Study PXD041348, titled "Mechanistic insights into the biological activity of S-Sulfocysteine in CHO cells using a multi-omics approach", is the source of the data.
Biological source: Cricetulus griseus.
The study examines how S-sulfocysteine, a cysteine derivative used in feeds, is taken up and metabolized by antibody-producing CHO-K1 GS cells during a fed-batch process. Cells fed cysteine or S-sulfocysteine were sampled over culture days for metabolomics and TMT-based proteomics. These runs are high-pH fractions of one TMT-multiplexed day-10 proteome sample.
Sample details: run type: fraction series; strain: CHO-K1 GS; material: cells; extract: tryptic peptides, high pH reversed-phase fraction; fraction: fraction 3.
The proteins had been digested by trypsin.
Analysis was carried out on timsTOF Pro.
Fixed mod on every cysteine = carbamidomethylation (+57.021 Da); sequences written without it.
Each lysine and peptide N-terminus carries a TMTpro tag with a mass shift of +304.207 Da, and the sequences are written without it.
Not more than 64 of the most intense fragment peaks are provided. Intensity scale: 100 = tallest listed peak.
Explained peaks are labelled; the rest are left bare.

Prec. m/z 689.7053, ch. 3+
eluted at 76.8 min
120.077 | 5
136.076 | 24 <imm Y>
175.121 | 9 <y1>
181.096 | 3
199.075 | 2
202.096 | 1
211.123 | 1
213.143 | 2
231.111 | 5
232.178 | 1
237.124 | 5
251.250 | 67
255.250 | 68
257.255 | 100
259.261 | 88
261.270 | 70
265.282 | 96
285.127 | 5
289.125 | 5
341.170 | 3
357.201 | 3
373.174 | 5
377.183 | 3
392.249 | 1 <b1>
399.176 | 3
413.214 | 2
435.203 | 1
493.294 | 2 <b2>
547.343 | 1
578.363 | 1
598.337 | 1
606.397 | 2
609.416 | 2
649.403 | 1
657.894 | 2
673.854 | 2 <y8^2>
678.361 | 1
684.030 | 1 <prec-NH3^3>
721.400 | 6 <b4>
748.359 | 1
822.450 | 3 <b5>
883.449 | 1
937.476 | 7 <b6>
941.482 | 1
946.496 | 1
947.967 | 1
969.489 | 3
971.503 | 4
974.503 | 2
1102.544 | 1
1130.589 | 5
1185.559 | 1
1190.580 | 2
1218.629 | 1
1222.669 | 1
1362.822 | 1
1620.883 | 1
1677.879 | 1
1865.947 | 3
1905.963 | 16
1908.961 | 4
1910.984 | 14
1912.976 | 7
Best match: STLDTDYQMTKR, 90%
Mods: only the fixed ones; Formula: C76[13C]14H149N19[15N]4O29S; Precursor error: -1.1 ppm; Explained intensity: 8%; Bonds covered: 6 of 11; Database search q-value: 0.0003; Observed mass: 2066.094 Da; Residues whose order the peaks leave open: L3-D4, Y7-K11